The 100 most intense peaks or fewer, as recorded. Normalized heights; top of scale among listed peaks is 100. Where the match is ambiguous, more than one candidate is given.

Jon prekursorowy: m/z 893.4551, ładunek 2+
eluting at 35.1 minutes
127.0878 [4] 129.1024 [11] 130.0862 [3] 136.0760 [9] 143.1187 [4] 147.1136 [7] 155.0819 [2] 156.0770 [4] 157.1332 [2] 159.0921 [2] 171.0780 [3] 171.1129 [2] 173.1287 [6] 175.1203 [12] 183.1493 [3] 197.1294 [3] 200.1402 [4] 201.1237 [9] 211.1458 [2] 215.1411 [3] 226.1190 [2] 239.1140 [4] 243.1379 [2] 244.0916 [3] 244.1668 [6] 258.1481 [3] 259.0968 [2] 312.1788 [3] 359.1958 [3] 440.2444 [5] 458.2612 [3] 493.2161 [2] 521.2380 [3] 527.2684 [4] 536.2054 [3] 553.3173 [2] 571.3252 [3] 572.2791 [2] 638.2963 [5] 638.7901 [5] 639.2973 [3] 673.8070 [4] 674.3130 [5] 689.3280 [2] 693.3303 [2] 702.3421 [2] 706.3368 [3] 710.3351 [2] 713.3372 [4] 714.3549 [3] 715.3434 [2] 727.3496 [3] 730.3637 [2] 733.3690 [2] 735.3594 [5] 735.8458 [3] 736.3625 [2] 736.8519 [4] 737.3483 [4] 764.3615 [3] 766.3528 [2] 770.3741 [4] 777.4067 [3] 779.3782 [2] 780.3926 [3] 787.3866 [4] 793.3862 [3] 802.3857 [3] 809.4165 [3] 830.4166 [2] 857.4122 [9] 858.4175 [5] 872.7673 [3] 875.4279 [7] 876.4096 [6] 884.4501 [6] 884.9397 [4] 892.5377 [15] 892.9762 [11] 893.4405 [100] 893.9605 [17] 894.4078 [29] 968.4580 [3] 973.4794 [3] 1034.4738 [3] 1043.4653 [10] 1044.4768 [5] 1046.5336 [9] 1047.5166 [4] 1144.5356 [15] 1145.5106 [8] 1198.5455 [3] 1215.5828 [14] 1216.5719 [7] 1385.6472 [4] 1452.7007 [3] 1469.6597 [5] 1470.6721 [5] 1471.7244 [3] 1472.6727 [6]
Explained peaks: 159.0921 imm W, 173.1287 a2+, 175.1203 y1+, 201.1237 b2+, 312.1788 y2+, 440.2444 y3+, 458.2612 b5+, 527.2684 y4+, 693.3303 y13++, 713.3372 y5+, 736.8519 y14++, 737.3483 y14++ isotope, 770.3741 y6+, 793.3862 y15++, 857.4122 y7+, 858.4175 y7+ isotope, 884.4501 p-H2O++, 884.9397 p-NH3++, 1043.4653 y9+, 1044.4768 y9+ isotope, 1144.5356 y10+, 1198.5455 y11-NH3+, 1385.6472 y13+, 1472.6727 y14+
Top candidate: SLLSGLATGESGWSQHR (99%)
PTMs: none | Calculated monoisotopic mass: 1784.8806 Da | Precursor mass error: +8.4 ppm | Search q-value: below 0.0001 | Residues the ladder does not order: S1-L2, L6-A7, G9-E10

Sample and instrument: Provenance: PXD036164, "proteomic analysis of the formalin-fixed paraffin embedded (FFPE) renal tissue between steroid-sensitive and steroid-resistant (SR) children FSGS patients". The sample was obtained from Homo sapiens. The sample: material: kidney biopsy, formalin-fixed paraffin-embedded; clinical group: focal segmental glomerulosclerosis (children). The protease used was trypsin. Acquisition details: instrument Q Exactive HF, fragmentation HCD.